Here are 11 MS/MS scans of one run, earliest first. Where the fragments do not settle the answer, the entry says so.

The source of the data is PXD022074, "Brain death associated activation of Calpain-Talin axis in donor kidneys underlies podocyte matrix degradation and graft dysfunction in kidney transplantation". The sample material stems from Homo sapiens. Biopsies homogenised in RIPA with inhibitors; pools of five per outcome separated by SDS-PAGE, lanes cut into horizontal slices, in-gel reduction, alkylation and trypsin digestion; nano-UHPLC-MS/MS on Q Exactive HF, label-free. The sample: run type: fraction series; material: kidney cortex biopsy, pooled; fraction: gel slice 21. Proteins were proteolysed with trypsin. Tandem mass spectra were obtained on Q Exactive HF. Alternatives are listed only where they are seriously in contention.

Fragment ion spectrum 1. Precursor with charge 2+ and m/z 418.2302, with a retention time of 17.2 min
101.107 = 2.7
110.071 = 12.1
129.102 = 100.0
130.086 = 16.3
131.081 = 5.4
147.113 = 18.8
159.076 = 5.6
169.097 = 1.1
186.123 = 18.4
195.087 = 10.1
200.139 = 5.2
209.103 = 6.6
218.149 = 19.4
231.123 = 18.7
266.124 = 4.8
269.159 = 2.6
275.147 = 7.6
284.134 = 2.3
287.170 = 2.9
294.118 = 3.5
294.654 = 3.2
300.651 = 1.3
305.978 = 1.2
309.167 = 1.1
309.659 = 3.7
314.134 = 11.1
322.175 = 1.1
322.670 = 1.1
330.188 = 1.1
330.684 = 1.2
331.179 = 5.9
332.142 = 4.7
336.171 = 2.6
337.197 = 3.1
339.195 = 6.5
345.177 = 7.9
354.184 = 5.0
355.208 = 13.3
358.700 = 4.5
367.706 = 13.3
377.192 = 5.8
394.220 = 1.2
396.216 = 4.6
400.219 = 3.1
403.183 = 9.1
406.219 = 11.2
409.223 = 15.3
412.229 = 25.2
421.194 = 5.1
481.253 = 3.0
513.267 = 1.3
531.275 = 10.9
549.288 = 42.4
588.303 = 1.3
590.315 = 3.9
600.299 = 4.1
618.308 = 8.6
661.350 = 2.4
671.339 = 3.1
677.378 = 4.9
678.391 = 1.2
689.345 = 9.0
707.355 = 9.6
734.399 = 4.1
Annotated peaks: 101.11 is immonium K | 110.07 is immonium H | 129.10 is y1-H2O | 130.09 is y1-NH3 | 131.08 is a2 | 147.11 is y1 | 159.08 is b2 | 186.12 is int. GK | 195.09 is int. HG | 200.14 is y2-H2O | 209.10 is int. HA | 218.15 is y2 | 266.12 is int. GHA | 269.16 is b3-H2O | 275.15 is y5^2 | 287.17 is b3 | 300.65 is b6-H2O^2 | 309.66 is b6^2 | 330.68 is y6-NH3^2 | 336.17 is b7-H2O^2 | 337.20 is y3-H2O | 339.20 is y6^2 | 345.18 is b7^2 | 355.21 is y3 | 367.71 is y7^2 | 394.22 is y4-H2O | 403.18 is int. HGHA | 406.22 is b4-H2O | 409.22 is p-H2O^2 | 412.23 is y4 | 481.25 is b5 | 549.29 is y5 | 590.32 is a6 | 600.30 is b6-H2O | 618.31 is b6 | 661.35 is a7 | 671.34 is b7-H2O | 677.38 is y6 | 689.35 is b7 | 734.40 is y7
Putative peptide: TGKHGHAK
Probability: 99%
Elemental formula: C35H58N14O10; Calculated monoisotopic mass: 834.4460 Da; Order not shown by the fragments: none

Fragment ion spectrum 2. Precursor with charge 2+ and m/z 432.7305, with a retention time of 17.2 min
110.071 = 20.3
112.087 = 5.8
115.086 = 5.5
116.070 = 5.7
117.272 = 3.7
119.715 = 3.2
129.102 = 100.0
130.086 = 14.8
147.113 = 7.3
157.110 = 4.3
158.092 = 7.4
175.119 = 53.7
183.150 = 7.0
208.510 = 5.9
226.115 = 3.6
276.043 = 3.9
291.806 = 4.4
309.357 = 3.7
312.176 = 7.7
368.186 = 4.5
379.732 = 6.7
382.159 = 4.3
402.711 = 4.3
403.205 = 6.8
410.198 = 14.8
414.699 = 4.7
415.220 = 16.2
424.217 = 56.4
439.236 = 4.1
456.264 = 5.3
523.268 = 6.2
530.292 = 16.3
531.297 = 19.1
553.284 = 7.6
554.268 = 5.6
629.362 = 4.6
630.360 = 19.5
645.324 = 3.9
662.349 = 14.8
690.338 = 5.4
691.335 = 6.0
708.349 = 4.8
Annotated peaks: 110.07 is immonium H | 112.09 is immonium R-NH3 | 158.09 is y1-NH3 | 175.12 is y1 | 312.18 is y2 | 424.22 is p-NH3^2 | 439.24 is b4 | 523.27 is y4 | 553.28 is b5 | 690.34 is b6 | 691.34 is y6-NH3 | 708.35 is y6
Putative peptide: RGQPNHR
Probability: 98%
Elemental formula: C34H57N17O10; Calculated monoisotopic mass: 863.4474 Da; Taxon: Homo sapiens; Order not shown by the fragments: G2-Q3

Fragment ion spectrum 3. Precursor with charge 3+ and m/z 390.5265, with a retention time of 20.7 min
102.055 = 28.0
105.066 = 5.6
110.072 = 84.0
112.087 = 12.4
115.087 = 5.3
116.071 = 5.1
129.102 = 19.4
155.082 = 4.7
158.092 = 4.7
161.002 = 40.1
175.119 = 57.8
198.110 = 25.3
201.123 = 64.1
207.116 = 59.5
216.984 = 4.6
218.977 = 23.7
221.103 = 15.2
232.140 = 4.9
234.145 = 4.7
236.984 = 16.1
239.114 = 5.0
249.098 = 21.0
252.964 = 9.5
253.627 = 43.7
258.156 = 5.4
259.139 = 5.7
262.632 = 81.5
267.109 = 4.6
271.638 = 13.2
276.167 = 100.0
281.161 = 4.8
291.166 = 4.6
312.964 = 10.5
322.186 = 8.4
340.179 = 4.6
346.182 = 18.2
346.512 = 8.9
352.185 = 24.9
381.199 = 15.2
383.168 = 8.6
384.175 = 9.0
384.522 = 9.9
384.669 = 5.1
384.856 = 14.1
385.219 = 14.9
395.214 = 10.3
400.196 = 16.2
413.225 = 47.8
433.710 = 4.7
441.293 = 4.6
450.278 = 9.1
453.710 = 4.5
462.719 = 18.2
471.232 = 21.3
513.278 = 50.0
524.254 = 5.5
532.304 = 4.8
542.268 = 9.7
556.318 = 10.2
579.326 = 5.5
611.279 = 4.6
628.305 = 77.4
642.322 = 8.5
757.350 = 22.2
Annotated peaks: 102.06 is immonium E | 110.07 is immonium H | 112.09 is immonium R-NH3 | 158.09 is y1-NH3 | 175.12 is y1 | 198.11 is y3-H2O^2 | 201.12 is a2 | 207.12 is y3^2 | 221.10 is int. HT-H2O | 239.11 is int. HT | 249.10 is int. EH-H2O | 258.16 is y2-H2O | 259.14 is y2-NH3 | 262.63 is y4-H2O^2 | 267.11 is int. EH | 271.64 is y4^2 | 276.17 is y2 | 352.19 is y8^3 | 384.18 is y6-H2O^2 | 384.52 is p-H2O^3 | 384.67 is y6-NH3^2 | 384.86 is p-NH3^3 | 385.22 is b3 | 395.21 is y3-H2O | 400.20 is int. RQD | 413.23 is y3 | 462.72 is y7-NH3^2 | 471.23 is y7^2 | 513.28 is b4 | 524.25 is y4-H2O | 542.27 is y4 | 611.28 is b5-NH3 | 628.31 is b5 | 757.35 is b6
Putative peptide: DLRQDEHTR
Probability: 99%
Elemental formula: C46H76N18O18; Calculated monoisotopic mass: 1168.5585 Da; Taxon: Homo sapiens; Order not shown by the fragments: none

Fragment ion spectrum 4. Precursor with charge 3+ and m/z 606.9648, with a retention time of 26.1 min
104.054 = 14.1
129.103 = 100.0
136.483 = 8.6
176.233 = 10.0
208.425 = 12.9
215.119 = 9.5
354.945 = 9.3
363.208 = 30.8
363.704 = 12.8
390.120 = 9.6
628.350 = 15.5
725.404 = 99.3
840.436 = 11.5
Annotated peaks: 104.05 is immonium M | 129.10 is y1-H2O | 363.21 is y6^2 | 628.35 is y5 | 725.40 is y6 | 840.44 is y7
Putative peptide: MKEYGEQIDPSTHRK
Probability: 60%

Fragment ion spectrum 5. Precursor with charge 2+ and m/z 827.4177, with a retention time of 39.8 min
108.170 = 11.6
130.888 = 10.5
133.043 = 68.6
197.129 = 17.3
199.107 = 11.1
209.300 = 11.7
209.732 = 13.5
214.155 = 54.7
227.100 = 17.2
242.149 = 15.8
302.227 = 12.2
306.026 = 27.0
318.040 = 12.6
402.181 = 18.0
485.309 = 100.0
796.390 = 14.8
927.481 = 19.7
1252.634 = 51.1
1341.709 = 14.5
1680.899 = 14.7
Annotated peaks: 133.04 is immonium C(cam) | 199.11 is int. PE-CO | 214.16 is a2 | 227.10 is int. PE | 242.15 is b2 | 402.18 is b3 | 485.31 is y5 | 927.48 is y9 | 1252.63 is y12
Putative peptide: QIC(cam)PEVENAQPGALK
Probability: 90%
Elemental formula: C70H116N20O24S; Calculated monoisotopic mass: 1652.8192 Da; Taxon: Homo sapiens; Order not shown by the fragments: Q1-I2, P4-V6, E7-Q10, P11-K15

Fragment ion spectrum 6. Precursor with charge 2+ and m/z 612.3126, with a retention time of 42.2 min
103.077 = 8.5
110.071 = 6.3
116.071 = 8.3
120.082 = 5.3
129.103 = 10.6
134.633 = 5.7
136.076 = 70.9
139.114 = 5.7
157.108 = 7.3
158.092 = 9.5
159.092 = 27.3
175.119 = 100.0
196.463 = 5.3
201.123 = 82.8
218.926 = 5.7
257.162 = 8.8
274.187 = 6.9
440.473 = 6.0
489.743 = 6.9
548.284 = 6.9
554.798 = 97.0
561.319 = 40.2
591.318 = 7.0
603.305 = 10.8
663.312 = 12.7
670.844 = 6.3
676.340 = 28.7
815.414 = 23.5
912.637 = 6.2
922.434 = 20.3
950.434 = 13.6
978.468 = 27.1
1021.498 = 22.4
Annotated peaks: 136.08 is immonium Y | 157.11 is y1-H2O | 158.09 is y1-NH3 | 159.09 is immonium W | 175.12 is y1 | 201.12 is a2 | 257.16 is y2-NH3 | 274.19 is y2 | 489.74 is y7-NH3^2 | 548.28 is b4 | 554.80 is y8^2 | 561.32 is y4 | 603.31 is p-H2O^2 | 663.31 is b5 | 676.34 is y5 | 815.41 is y6-NH3 | 950.43 is b7 | 978.47 is y7-NH3
Putative peptide: DLYRDTWVR
Probability: 99%
Elemental formula: C55H82N16O16; Calculated monoisotopic mass: 1222.6095 Da; Taxon: Homo sapiens; Order not shown by the fragments: L2-R4, T6-W7

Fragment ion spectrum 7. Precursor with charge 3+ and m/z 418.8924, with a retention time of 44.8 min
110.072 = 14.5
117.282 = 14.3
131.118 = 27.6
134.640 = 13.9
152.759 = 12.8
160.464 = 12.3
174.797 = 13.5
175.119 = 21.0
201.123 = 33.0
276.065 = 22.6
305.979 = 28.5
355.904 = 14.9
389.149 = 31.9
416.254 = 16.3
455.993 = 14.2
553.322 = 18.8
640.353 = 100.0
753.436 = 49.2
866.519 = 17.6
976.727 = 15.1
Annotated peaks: 110.07 is immonium H | 175.12 is y1 | 201.12 is int. LS | 276.07 is int. C(cam)D | 389.15 is b3 | 553.32 is y4 | 640.35 is y5 | 753.44 is y6 | 866.52 is y7
Putative peptide: LC(cam)DLLSHLQR
Probability: 99%
Elemental formula: C53H91N17O16S; Calculated monoisotopic mass: 1253.6550 Da; Taxon: Homo sapiens; Order not shown by the fragments: L1-D3, H7-Q9

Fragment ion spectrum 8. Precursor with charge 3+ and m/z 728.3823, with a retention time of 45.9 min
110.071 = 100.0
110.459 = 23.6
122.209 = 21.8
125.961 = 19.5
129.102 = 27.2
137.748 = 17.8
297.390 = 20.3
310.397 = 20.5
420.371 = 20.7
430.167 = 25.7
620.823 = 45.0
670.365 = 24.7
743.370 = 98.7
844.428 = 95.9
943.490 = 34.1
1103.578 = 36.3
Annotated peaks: 110.07 is immonium H | 620.82 is b11^2 | 670.37 is b12^2 | 743.37 is y7 | 844.43 is y8 | 943.49 is y9 | 1103.58 is b10
Putative peptide: RTFSDLAAQLHVTPGSAQQR
Probability: 60%

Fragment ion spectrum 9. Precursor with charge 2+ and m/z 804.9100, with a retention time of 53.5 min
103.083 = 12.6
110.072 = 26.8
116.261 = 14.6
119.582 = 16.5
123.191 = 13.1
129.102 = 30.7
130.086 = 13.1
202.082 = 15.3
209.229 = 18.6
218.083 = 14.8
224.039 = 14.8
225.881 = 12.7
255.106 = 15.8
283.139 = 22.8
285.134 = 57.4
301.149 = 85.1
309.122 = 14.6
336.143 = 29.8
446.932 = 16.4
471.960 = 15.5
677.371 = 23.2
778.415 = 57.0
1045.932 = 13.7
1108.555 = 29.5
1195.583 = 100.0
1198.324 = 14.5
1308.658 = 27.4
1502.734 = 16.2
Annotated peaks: 202.08 is b2 | 283.14 is b3-H2O | 301.15 is b3 | 677.37 is y7 | 778.42 is y8 | 1108.56 is y11 | 1195.58 is y12 | 1308.66 is y13
Putative peptide: NSVISGC(cam)ITGGAIGFR
Probability: 90%
Elemental formula: C68H113N21O22S; Calculated monoisotopic mass: 1607.8090 Da; Taxon: Homo sapiens; Order not shown by the fragments: N1-S2, G6-I8, G10-R16

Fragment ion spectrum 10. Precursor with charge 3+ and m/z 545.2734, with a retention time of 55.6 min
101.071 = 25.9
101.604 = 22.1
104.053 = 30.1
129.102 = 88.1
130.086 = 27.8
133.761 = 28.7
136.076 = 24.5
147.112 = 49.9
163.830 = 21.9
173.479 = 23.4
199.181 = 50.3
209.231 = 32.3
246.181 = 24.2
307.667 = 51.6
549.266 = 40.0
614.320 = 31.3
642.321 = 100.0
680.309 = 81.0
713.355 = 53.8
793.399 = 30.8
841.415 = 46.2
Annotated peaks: 101.07 is immonium Q | 104.05 is immonium M | 129.10 is y1-H2O | 130.09 is y1-NH3 | 147.11 is y1 | 549.27 is y4 | 642.32 is b6 | 680.31 is y5 | 713.36 is b7 | 793.40 is y6 | 841.42 is b8
Putative peptide: AERDGLAQLMC(cam)ELK
Probability: 90%
Elemental formula: C67H116N20O23S2; Calculated monoisotopic mass: 1632.7964 Da; Taxon: Homo sapiens; Order not shown by the fragments: A1-L6, C11-L13

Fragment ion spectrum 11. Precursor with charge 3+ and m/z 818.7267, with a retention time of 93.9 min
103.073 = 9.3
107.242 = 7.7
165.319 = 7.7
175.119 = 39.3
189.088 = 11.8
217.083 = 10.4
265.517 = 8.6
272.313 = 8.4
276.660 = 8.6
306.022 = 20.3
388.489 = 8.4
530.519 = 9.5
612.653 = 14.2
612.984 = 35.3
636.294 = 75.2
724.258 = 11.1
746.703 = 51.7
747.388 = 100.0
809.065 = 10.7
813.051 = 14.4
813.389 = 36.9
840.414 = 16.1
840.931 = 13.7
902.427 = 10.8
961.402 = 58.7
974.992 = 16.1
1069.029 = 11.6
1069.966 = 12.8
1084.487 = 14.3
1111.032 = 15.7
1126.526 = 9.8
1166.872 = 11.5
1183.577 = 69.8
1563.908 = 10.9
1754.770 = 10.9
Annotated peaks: 175.12 is y1 | 189.09 is a2 | 217.08 is b2 | 636.29 is b11^2 | 746.70 is y19^3 | 747.39 is y13^2 | 813.05 is p-NH3^3 | 813.39 is p-NH3^3 isotope | 840.41 is y15^2 | 902.43 is y7 | 961.40 is b8 | 1111.03 is y19-NH3^2
Putative peptide: SESWERGEPGRPALYFC(cam)GSIR
Probability: 90%
Elemental formula: C107H160N32O33S; Calculated monoisotopic mass: 2453.1546 Da; Taxon: Homo sapiens; Order not shown by the fragments: S1-E2, S3-R6, G7-E8, P9-R11, P12-L14, Y15-I20